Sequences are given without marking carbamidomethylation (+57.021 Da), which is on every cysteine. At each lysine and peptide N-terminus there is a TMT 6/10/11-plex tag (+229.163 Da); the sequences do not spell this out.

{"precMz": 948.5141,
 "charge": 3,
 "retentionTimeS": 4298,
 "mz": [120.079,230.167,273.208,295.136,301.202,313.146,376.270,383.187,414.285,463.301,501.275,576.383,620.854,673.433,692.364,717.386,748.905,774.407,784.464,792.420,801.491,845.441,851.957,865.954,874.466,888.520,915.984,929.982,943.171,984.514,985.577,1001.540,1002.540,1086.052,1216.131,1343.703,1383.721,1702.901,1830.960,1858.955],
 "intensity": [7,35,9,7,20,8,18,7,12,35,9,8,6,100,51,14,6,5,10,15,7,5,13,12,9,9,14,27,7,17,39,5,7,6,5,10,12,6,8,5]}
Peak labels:
- 376.27: y1+
- 463.30: y2+
- 576.38: y3+
- 673.43: y4+
- 801.49: y5+
- 888.52: y6+
- 985.58: y7+
- 301.20: b1+
- 414.29: b2+
- 717.39: b5+
- 774.41: b6+
- 845.44: b7+
- 1001.54: b8+
- 501.28: b8++
- 1383.72: b12+
- 692.36: b12++
- 748.91: b13++
- 792.42: b14++
- 865.95: b15++
- 1858.96: b16+
- 929.98: b16++
- 1086.05: b19++
- 784.46: y5-NH3+
- 984.51: b8-NH3+
- 273.21: a1+
- 1830.96: a16+
- 295.14: internal-QPS-H2O
- 313.15: internal-QPS
- 383.19: internal-PAVD
- 120.08: F immonium
- 230.17: cleaved tag
Call: AISSEGARPAVDLSFQPSQPLSK
Probability correct: 99%
Modifications: only the fixed ones
Molecular formula: C120[13C]8H209N31[15N]2O39
Theoretical neutral mass: 2842.5595 Da
Mass error: -13.7 ppm
Bonds covered: 17 of 22
Species: Mus musculus
Stretches of unproven order: S3-E5, P9-D12

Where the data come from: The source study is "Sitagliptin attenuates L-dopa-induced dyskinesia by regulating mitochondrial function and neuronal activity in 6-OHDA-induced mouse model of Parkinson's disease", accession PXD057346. This one is from Mus musculus. Sample details: run type: fraction series; material: striatum; mixed conditions: vehicle + L-dopa and sitagliptin + L-dopa; fraction: fraction 09. Digest: trypsin. Measured on Orbitrap Exploris 240 (HCD).